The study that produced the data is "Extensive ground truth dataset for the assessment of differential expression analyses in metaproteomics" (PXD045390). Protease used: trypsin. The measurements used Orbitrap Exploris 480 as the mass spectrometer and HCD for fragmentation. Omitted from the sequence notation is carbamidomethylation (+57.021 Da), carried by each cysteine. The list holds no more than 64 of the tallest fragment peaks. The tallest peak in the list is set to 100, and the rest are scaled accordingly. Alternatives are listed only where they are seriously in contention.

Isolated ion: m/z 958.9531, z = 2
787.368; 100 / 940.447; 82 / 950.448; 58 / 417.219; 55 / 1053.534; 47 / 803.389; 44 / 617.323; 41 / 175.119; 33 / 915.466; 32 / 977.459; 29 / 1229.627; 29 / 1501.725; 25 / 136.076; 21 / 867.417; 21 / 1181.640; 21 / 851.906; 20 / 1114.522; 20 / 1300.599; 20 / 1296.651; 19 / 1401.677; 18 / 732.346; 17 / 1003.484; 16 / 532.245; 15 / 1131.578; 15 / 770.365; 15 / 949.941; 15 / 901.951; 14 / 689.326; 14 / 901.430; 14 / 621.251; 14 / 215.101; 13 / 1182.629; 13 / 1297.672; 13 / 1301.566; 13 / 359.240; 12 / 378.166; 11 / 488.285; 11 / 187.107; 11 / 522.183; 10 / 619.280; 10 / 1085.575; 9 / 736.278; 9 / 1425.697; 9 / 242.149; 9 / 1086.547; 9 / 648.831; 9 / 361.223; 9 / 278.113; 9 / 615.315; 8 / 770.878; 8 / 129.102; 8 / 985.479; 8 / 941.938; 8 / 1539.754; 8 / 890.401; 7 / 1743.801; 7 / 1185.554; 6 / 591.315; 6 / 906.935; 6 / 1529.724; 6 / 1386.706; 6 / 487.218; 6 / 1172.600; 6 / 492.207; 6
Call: DVYNEDKLHADEEALR (firm, 99%)
PTMs: none | Monoisotopic mass: 1915.8912 Da | Precursor error: +0.2 ppm | Share of listed intensity explained: 55% | Backbone bonds with an ion: 14 of 15 | Measured neutral mass: 1915.892 Da | Order not shown by the fragments: A14-L15
Fragment assignments: imm(Y) 136.076; y1 175.119; a2 187.107; b2 215.101; int. YN 278.113; y3 359.240; b3 378.166; int. NEDK 487.218; y4 488.285; b4 492.207; int. YNED 522.183; y10(2+) 591.315; y5 617.323; b5 621.251; y11(2+) 648.831; y6 732.346; b6 736.278; y13(2+) 770.365; y7 803.389; y14(2+) 851.906; y15(2+) 901.430; y8 940.447; precursor-H2O(2+) 949.941; precursor-NH3(2+) 950.448; b8 977.459; y9 1053.534; b9 1114.522; y10 1181.640; b10 1185.554; y11 1296.651; y12 1425.697; y13 1539.754